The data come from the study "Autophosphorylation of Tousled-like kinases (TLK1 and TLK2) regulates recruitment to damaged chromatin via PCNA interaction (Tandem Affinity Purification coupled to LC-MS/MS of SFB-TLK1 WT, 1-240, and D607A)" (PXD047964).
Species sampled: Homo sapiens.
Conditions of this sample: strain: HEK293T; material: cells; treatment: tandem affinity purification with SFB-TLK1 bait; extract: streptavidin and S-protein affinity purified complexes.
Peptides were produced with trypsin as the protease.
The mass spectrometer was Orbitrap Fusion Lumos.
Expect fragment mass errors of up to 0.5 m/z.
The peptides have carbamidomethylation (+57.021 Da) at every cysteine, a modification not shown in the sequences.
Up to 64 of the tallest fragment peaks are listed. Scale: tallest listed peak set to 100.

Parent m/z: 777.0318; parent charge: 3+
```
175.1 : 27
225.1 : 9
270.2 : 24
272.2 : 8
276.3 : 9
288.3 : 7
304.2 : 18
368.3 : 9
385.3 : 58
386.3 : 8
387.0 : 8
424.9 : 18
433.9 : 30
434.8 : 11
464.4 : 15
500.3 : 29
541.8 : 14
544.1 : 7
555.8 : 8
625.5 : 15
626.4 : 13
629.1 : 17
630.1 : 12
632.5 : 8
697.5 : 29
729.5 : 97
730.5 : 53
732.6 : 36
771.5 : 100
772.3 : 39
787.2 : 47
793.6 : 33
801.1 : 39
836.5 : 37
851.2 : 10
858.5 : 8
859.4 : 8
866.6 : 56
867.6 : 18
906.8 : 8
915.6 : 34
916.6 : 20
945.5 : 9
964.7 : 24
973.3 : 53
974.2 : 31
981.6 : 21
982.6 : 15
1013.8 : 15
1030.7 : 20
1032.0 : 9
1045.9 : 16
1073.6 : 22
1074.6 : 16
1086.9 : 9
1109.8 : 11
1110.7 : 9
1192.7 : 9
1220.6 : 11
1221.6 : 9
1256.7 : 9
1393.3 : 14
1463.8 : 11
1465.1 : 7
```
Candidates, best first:
#1 RIN(deam)N(deam)EDNSQFKDHPTLNER: 95%
Mods: deamidation on N3 and deamidation on N4; Elemental formula: C96H149N31O37; Calculated monoisotopic mass: 2328.0731 Da; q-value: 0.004; From protein: Serine/threonine-protein kinase tousled-like 1 (TLK1, Q9UKI8); Protein positions: 437-455; Measured neutral mass: 2328.074 Da; Order not shown by the fragments: T15-N17
Marked peaks: 175.1 = y1+, 270.2 = b2+, 304.2 = y2+, 368.3 = b3-NH3+, 385.3 = b3+, 386.3 = b3+ M+1, 433.9 = y7++, 500.3 = b4+, 555.8 = y9++, 629.1 = y10++, 632.5 = y5+, 729.5 = y6+, 730.5 = y6+ M+1, 732.6 = b12++, 771.5 = parent-H2O+++, 793.6 = y13++, 801.1 = b13++, 851.2 = y14++, 858.5 = b7+, 866.6 = y7+, 867.6 = y7+ M+1, 915.6 = y15++, 945.5 = b8+, 973.3 = y16++, 981.6 = y8+, 982.6 = y8+ M+1, 1013.8 = b17++, 1030.7 = y17++, 1073.6 = b9+, 1074.6 = b9+ M+1, 1086.9 = y18++, 1109.8 = y9+, 1110.7 = y9+ M+1, 1220.6 = b10+, 1221.6 = b10+ M+1, 1256.7 = y10+, 1463.8 = b12+